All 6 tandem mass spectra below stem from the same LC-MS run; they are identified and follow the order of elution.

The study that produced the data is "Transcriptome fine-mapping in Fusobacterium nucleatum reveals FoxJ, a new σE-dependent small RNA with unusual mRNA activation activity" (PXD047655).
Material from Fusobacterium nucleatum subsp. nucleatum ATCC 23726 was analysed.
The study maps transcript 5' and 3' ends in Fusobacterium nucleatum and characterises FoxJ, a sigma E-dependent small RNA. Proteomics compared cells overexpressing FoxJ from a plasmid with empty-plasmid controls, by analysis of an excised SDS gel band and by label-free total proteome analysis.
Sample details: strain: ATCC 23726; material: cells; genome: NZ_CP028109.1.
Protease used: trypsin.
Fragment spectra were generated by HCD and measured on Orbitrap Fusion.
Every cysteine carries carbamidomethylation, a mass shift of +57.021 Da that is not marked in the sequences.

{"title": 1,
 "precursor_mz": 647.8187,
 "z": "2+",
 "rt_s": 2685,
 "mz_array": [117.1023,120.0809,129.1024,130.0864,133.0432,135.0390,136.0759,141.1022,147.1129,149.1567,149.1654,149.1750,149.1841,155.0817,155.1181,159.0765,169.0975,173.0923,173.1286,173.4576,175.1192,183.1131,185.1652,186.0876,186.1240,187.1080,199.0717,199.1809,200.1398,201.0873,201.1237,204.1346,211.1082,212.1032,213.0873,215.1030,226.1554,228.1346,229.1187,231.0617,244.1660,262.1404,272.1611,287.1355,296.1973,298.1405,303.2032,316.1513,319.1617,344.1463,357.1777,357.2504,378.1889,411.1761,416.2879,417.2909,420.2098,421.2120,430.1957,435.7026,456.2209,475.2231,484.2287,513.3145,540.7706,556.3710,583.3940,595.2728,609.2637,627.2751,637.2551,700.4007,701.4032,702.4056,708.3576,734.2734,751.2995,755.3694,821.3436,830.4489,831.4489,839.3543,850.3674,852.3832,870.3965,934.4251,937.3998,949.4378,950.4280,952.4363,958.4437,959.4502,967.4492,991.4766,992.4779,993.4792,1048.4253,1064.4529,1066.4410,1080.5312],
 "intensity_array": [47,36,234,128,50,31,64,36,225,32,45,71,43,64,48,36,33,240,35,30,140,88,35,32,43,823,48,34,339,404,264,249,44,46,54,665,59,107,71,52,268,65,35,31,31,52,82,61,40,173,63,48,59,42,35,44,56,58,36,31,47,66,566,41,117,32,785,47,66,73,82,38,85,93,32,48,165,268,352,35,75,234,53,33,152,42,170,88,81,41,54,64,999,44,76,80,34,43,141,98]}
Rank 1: DVLPDSRYSDK
Est. probability: 0.99
Calculated mass: 1293.6201 Da
Precursor mass error: +2.1 ppm
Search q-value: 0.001
Source protein: Small ribosomal subunit protein uS7 (rpsG, Q8RIM0)
Order not fixed by the main ion series: D1-V2, S6-S9
Fragment assignments:
129.10 → y1-H2O+
130.09 → y1-NH3+
136.08 → imm(Y)
147.11 → y1+
187.11 → a2+
215.10 → b2+
262.14 → y2+
378.19 → y6++
435.70 → y7++
456.22 → int. PDSR
475.22 → y8-H2O++
484.23 → y8++
540.77 → y9++
755.37 → y6+
852.38 → y7-H2O+
870.40 → y7+
949.44 → y8-H2O+
950.43 → y8-NH3+
967.45 → y8+
1080.53 → y9+
Probable co-eluting peptide: NLESVNGNCMR/2 at m/z 647.29, with y1+ 175.12, b2+ 228.13, b3+ 357.18, y5+ 637.26, y6+ 751.30, y7+ 850.37, y8+ 937.40, y9+ 1066.44

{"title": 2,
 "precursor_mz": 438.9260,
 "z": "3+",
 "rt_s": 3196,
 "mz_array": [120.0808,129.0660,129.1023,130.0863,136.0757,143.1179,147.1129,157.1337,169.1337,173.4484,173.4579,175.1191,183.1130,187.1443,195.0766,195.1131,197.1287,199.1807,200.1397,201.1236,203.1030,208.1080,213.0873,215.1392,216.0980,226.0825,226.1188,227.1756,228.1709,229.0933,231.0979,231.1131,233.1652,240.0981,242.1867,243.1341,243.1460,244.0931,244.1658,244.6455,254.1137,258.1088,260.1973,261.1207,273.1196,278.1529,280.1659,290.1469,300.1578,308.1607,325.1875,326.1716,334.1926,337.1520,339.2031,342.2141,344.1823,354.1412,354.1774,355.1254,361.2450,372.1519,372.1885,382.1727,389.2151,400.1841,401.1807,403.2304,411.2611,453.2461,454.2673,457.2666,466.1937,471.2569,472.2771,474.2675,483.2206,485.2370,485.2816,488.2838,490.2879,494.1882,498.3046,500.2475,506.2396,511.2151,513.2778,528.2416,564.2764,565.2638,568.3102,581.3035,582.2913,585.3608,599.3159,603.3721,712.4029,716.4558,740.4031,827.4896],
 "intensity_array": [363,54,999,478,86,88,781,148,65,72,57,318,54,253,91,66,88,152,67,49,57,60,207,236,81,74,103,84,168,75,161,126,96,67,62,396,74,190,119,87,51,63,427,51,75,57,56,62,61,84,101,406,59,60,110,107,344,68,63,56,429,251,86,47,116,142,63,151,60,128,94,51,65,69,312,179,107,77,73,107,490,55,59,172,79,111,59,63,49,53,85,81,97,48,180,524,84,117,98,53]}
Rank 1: VKNEQIIETIK
Est. probability: 0.99
Calculated mass: 1313.7555 Da
Precursor mass error: +0.5 ppm
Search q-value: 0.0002
Source protein: Putative dipeptidase (pepD2, D5RFX7)
Order not fixed by the main ion series: V1-K2
Fragment assignments:
129.10 → y1-H2O+
130.09 → y1-NH3+
147.11 → y1+
228.17 → b2+
242.19 → y2-H2O+
260.20 → y2+
300.16 → b5++
325.19 → b3-NH3+
326.17 → int. IET-H2O
342.21 → b3+
344.18 → int. IET
354.14 → int. NEQ-H2O
354.18 → int. KNE-H2O
361.25 → y3+
372.15 → int. NEQ
372.19 → int. KNE
453.25 → b4-H2O+
457.27 → int. IIET
471.26 → b4+
472.28 → y4-H2O+
485.24 → int. NEQI
490.29 → y4+
500.25 → int. KNEQ
581.30 → b5-H2O+
582.29 → b5-NH3+
585.36 → y5-H2O+
599.32 → b5+
603.37 → y5+
712.40 → b6+
716.46 → y6+
827.49 → y7-NH3+

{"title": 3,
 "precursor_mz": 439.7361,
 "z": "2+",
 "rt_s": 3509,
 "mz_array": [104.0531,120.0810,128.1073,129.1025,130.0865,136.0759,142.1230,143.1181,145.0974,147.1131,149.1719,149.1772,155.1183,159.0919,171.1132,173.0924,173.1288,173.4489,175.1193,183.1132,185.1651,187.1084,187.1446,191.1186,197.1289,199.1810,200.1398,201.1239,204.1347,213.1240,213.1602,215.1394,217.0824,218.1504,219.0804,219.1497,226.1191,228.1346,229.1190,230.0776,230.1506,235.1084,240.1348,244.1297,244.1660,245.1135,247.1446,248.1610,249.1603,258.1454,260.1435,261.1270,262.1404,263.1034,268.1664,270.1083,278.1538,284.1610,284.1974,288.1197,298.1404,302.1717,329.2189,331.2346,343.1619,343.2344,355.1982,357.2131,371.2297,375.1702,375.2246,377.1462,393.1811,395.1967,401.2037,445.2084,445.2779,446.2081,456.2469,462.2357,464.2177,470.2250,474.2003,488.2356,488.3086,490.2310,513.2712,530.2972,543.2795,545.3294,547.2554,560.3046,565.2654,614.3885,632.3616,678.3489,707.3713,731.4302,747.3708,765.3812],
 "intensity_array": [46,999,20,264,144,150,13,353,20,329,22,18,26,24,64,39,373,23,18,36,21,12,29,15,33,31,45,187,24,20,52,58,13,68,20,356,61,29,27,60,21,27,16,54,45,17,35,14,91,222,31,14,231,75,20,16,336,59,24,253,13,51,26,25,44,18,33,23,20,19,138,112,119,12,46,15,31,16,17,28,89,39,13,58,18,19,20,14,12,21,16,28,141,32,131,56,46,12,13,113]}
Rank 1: ISLTADMK
Est. probability: 0.99
Calculated mass: 877.4579 Da
Precursor mass error: -0.3 ppm
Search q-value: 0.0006
Source protein: 8-amino-7-oxononanoate synthase (bioF, D5RDM5)
Order not fixed by the main ion series: none
Fragment assignments:
104.05 → imm(M)
129.10 → y1-H2O+
130.09 → y1-NH3+
147.11 → y1+
173.13 → a2+
183.11 → b2-H2O+
201.12 → b2+
260.14 → y2-H2O+
261.13 → y2-NH3+
270.11 → int. TAD-H2O
278.15 → y2+
284.16 → int. SLT-H2O
288.12 → int. TAD
302.17 → int. SLT
375.17 → y3-H2O+
393.18 → y3+
401.20 → int. LTAD
446.21 → y4-H2O+
464.22 → y4+
547.26 → y5-H2O+
565.27 → y5+
678.35 → y6+
747.37 → y7-H2O+
765.38 → y7+
Probable co-eluting peptide: AVFDNLAK/2 at m/z 439.24, with b2+ 171.11, y2+ 218.15, y3+ 331.23, y4+ 445.28, y5+ 560.30, y6+ 707.37

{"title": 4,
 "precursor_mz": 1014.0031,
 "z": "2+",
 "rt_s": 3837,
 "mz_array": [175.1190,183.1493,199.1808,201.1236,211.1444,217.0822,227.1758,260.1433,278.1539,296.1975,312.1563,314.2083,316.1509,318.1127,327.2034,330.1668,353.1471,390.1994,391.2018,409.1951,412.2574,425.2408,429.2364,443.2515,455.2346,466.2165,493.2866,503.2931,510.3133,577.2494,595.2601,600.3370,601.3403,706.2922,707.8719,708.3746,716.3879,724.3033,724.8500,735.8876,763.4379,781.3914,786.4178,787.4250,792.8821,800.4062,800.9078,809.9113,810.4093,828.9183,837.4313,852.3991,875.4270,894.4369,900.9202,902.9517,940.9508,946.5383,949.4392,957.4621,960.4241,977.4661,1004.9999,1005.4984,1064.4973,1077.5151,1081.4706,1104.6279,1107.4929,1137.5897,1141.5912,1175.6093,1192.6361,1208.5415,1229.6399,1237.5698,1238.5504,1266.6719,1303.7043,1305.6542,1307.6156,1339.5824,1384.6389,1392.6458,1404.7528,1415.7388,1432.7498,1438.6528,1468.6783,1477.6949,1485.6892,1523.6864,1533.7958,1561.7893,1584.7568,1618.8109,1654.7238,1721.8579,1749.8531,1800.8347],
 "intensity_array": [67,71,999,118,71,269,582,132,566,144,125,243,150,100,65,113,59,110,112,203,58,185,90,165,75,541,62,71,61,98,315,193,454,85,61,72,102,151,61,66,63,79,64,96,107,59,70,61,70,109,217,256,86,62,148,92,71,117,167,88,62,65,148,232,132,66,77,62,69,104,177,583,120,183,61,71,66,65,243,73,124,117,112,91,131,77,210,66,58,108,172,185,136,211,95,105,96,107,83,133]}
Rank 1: LLSEVTFRNDKEEGMMK
Est. probability: 0.99
Calculated mass: 2025.9863 Da
Precursor mass error: +2.6 ppm
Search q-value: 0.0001
Source protein: MORN repeat protein (HMPREF0397_1518, D5RE83)
Order not fixed by the main ion series: N9-D10
Fragment assignments:
199.18 → a2+
201.12 → int. LS
217.08 → int. SE
227.18 → b2+
260.14 → y2-H2O+
278.15 → y2+
296.20 → b3-H2O+
312.16 → int. LSE-H2O
314.21 → b3+
316.15 → int. SEV
318.11 → int. EGM
330.17 → int. LSE
409.20 → y3+
425.24 → b4-H2O+
429.24 → int. LSEV
443.25 → b4+
466.22 → y4+
577.25 → y5-H2O+
595.26 → y5+
706.29 → y6-H2O+
707.87 → b12-H2O++
708.37 → b12-H2O++ 13C
724.30 → y6+
781.39 → b13++
792.88 → y13++
800.91 → b14-H2O++
809.91 → b14++
810.41 → b14++ 13C
852.40 → y7+
875.43 → b15++
900.92 → y15++
940.95 → b16++
946.54 → b8+
957.46 → y16++
1005.00 → precursor-H2O++
1005.50 → precursor-NH3++
1081.47 → y9+
1175.61 → b10+
1237.57 → y10+
1303.70 → b11+
1384.64 → y11+
1404.75 → a12+
1432.75 → b12+
1485.69 → y12+
1533.80 → a13+
1561.79 → b13+
1584.76 → y13+
1618.81 → b14+
1721.86 → a15+
1749.85 → b15+
1800.83 → y15+

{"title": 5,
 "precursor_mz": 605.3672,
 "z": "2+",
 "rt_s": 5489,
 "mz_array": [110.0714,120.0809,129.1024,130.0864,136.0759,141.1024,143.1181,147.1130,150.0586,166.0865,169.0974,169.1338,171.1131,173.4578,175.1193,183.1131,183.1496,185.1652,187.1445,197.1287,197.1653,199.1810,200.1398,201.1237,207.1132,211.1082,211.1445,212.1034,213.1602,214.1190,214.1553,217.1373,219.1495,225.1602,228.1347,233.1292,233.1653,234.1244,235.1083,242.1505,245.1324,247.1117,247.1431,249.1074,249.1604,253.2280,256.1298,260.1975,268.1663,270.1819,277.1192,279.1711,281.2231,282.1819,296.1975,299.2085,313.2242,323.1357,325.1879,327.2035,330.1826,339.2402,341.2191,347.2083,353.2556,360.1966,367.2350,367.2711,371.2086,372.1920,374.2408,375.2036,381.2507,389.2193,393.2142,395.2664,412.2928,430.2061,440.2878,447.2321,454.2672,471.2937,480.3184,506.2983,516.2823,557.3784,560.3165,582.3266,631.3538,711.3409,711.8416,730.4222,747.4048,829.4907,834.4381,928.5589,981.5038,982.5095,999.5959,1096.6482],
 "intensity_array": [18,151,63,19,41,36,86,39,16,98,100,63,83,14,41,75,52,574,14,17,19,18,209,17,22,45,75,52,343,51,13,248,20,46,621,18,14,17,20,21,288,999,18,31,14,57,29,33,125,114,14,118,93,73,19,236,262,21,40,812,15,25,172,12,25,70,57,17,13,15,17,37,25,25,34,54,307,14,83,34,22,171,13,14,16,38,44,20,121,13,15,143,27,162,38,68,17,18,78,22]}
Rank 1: IPAVVVAISGGAR
Est. probability: 0.90
Calculated mass: 1208.7241 Da
Precursor mass error: -3.5 ppm
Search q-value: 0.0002
Source protein: Acetyl-coenzyme A carboxylase carboxyl transferase subunit beta (accD, Q8RGA0)
Order not fixed by the main ion series: G10-A12
Fragment assignments:
175.12 → y1+
183.15 → a2+
211.14 → b2+
282.18 → b3+
353.26 → a4+
360.20 → y4+
381.25 → b4+
430.21 → y5-NH3+
447.23 → y5+
480.32 → b5+
560.32 → y6+
631.35 → y7+
730.42 → y8+
829.49 → y9+
928.56 → y10+
999.60 → y11+
1096.65 → y12+

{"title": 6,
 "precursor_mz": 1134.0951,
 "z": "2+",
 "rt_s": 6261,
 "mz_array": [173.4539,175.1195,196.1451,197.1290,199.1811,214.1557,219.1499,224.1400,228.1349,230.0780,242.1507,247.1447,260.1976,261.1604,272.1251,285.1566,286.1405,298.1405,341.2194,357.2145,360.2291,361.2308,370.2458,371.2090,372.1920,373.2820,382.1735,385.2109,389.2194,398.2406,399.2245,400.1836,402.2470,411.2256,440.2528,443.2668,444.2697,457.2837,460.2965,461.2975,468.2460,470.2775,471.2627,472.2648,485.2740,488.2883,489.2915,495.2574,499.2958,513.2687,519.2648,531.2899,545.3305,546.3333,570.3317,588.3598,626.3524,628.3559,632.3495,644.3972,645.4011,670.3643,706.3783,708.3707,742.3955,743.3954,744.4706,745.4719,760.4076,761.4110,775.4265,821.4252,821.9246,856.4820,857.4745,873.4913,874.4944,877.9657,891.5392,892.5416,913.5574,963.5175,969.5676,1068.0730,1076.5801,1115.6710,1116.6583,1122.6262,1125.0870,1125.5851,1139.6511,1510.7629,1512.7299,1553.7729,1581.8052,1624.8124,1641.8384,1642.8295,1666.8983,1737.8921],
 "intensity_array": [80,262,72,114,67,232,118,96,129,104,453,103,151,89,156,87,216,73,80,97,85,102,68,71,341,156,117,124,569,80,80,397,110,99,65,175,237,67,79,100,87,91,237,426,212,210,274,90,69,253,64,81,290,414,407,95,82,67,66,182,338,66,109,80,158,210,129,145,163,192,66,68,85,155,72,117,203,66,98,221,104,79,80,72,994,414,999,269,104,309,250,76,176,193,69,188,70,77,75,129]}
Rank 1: DGGLGIIAGGGMEPELLRENIR
Est. probability: 0.90
Calculated mass: 2266.1740 Da
Precursor mass error: +0.7 ppm
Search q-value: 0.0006
Source protein: Putative enoyl-[acyl-carrier-protein] reductase II (fabI, D5RC53)
Order not fixed by the main ion series: L4-G5, A8-E13, P14-E15, L16-R18, N20-I21
Fragment assignments:
175.12 → y1+
228.13 → int. GGL
230.08 → b3+
242.15 → int. IAG
285.16 → int. GGLG
341.22 → int. GLGI
382.17 → b5-H2O+
400.18 → b5+
402.25 → y3+
485.27 → a6+
495.26 → b6-H2O+
513.27 → b6+
531.29 → y4+
626.35 → b7+
670.36 → y5-NH3+
821.43 → y15++
821.92 → y15++ 13C
877.97 → y16++
913.56 → y7+
1068.07 → y21-NH3++
1076.58 → y21++
1122.63 → y9-NH3+
1125.09 → precursor-H2O++
1125.59 → precursor-NH3++
1139.65 → y9+
1553.77 → y14-NH3+
1624.81 → y15-NH3+
1641.84 → y15+
1642.83 → y15+ 13C
1737.89 → y16-NH3+